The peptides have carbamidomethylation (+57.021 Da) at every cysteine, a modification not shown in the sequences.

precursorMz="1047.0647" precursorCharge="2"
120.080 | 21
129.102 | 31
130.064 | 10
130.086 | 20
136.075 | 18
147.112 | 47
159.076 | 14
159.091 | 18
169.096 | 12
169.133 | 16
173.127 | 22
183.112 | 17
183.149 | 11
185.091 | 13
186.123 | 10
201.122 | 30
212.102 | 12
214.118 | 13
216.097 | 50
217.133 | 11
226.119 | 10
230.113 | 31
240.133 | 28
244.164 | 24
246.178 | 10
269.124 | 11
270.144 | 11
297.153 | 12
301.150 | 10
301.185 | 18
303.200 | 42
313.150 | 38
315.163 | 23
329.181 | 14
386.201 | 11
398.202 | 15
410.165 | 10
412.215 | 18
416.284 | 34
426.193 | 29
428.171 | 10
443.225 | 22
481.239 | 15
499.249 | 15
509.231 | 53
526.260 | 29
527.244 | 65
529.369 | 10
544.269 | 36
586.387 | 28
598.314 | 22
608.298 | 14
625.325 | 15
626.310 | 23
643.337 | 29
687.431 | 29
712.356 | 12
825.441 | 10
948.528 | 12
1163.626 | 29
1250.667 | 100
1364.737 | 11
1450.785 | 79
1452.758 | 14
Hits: {"VTGATNVSISSQNFTGLLGVK": "99%"}
Molecular formula: C91H153N25O31 | Calculated monoisotopic mass: 2092.1164 Da | Precursor mass error: -0.8 ppm | Bonds covered: 13 of 20 | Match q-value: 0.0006 | Neutral mass: 2092.115 Da
Annotated peaks:
1250.67: y12
1450.79: y14
527.24: b6-NH3
216.10: internal TN
147.11: y1
303.20: y3
544.27: b6
416.28: y4
230.11: internal TGA
129.10: y1-H2O
201.12: b2
526.26: b6-H2O
687.43: y7
643.34: b7
1163.63: y11
240.13: b3-H2O
586.39: y6
315.16: internal TNV
626.31: b7-NH3
173.13: a2
120.08: immonium F
130.09: y1-NH3
301.19: a4
412.22: b5-H2O
183.11: b2-H2O
625.33: b7-H2O
159.08: internal TG
329.18: b4
214.12: internal NV
297.15: internal TNV-H2O
712.36: b8-H2O
212.10: internal TGA-H2O
386.20: internal ATNV
825.44: b9-H2O
529.37: y5
246.18: y2
301.15: internal NVS
186.12: internal NV-CO

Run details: Protease used: trypsin. Instrument: Q Exactive. Fragment peaks have been charge-reduced to 1+ wherever their charge could be determined.